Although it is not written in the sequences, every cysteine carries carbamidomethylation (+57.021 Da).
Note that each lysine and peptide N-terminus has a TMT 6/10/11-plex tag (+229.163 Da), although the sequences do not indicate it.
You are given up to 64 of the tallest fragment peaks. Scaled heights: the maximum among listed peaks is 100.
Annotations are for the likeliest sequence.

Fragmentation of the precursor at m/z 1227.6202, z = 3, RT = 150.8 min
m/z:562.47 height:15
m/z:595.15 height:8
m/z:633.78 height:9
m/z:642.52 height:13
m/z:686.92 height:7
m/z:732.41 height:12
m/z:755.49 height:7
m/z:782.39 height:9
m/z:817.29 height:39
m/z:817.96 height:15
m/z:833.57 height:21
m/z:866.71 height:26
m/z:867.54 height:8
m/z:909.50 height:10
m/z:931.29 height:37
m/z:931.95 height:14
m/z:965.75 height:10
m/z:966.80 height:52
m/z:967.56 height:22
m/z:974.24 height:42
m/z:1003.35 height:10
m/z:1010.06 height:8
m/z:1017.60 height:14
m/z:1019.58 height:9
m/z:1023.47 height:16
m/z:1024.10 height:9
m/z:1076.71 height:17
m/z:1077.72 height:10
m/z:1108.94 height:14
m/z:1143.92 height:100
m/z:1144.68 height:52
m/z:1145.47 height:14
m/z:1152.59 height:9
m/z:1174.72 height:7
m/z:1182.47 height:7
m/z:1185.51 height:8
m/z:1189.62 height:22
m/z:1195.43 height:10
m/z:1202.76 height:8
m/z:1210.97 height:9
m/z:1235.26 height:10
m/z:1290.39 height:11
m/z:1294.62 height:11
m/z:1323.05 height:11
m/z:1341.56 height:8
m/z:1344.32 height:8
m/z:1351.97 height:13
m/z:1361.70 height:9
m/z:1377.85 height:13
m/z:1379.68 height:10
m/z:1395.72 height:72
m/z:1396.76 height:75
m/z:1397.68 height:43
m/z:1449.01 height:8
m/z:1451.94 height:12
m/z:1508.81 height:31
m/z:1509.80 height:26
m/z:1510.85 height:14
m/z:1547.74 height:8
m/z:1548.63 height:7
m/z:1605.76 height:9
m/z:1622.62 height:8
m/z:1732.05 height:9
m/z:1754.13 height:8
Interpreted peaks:
y_4	595.15
y_7 +QSV	909.50
y_11	1395.72
y_12 +L	1508.81
b_4	642.52
b_7 +TCN	1017.60
b_10 2+ +PEE	686.92
b_12 2+ +FI	817.29
b_13 +V	1732.05
b_14 2+ +E	931.29
b_15 2+ +A	966.80
b_16 2+ +L	1023.47
b_18 2+ +QL	1143.92
b_21 2+ +PNF	1323.05
b_28 2+	1754.13
y_8-H2O	1019.58
y_14-H2O 2+ or b_13 2+	866.71
b_22-H2O 2+ or y_11-H2O	1377.85
y_11 M+1	1396.76
y_12 M+1	1509.80
Matches:
#1 DAIITCNPEEFIVEALQLPNFQQSVQEYR 90%
Modified residues: only the fixed ones | Elemental formula: C161[13C]4H255N40[15N]O52S | Share of listed intensity explained: 50% | Bonds covered: 14 of 28 | Organism: Homo sapiens | Observed mass: 3679.839 Da | Residues the ladder does not order: D1-I4, T5-N7, P8-E10, F11-I12, P19-F21, Q23-V25, Q26-Y28

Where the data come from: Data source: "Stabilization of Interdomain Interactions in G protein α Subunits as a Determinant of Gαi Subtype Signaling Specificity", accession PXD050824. Sampled organism(s): Homo sapiens. Proteolysis: trypsin. Mass spectrometer: Orbitrap Fusion. Fragmentation method: CID. Fragments were measured at unit resolution, so match them within 0.5 m/z.